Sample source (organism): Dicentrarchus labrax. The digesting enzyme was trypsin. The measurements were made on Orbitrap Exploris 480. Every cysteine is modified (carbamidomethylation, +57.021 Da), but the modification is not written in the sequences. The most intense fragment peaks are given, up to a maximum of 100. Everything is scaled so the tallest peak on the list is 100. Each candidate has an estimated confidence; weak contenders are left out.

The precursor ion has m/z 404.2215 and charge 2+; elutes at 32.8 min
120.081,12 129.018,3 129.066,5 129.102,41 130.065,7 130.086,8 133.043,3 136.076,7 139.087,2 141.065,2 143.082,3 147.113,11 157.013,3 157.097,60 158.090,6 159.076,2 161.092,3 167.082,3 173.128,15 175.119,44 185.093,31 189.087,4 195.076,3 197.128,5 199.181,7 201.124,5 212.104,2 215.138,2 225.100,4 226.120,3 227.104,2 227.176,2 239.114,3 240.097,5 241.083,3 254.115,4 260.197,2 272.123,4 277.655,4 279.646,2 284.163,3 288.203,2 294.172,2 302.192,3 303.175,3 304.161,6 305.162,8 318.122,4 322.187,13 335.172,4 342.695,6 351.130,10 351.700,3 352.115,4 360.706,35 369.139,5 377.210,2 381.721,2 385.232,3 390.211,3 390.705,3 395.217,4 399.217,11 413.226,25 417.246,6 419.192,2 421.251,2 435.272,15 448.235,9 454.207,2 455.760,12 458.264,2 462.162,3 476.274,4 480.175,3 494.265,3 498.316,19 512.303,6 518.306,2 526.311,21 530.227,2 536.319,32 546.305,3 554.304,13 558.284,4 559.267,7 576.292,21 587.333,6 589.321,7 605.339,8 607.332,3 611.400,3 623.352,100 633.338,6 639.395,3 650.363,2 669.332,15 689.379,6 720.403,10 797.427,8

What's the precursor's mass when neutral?
806.428 Da, the result of (m/z minus 1.00728) times 2.

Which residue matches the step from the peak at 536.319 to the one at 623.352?
With a residue mass of 87.032, serine (S) matches the gap of 87.033.

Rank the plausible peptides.
* SPSTLFR [99%]

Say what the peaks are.
120.081,immonium F
157.097,a2
158.090,y1-NH3
161.092,int ST-CO
167.082,b2-H2O
175.119,y1
185.093,b2
189.087,int ST
197.128,int TL-H2O
215.138,int TL
254.115,b3-H2O
272.123,b3
303.175,y5-H2O^2
305.162,y2-NH3
322.187,y2
351.700,y6-H2O^2
360.706,y6^2
395.217,precursor-H2O^2
435.272,y3
518.306,y4-H2O
536.319,y4
605.339,y5-H2O
623.352,y5
720.403,y6

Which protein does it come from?
Vitronectin a (vtna, A0A8P4GGY1), residues 331 to 337.

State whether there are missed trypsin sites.
It has none.